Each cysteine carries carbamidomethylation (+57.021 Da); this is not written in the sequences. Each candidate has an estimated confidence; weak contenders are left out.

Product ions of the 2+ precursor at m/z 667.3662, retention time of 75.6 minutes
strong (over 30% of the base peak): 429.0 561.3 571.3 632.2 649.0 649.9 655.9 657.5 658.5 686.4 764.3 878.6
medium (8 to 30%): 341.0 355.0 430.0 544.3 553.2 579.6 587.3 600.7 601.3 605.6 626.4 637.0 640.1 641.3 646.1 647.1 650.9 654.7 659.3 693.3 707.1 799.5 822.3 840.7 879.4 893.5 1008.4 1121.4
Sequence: LVIDSINWAFR
How sure: highly likely, 90%
Elemental formula: C63H96N16O16; Precursor error: -0.9 ppm; Explained intensity: 12%; Bond coverage: 4 of 10; Observed mass: 1332.718 Da; Stretches of unproven order: L1-V2, S5-I6, N7-R11
Explained peaks: 561.3: y4-H2O or y9++, 641.3: b6, 693.3: y5, 893.5: y7, 1008.4: y8, 1121.4: y9

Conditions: Digestion of the proteins employed trypsin. The experiment used CID for fragmentation. The fragment scans are low resolution (about ±0.5 m/z).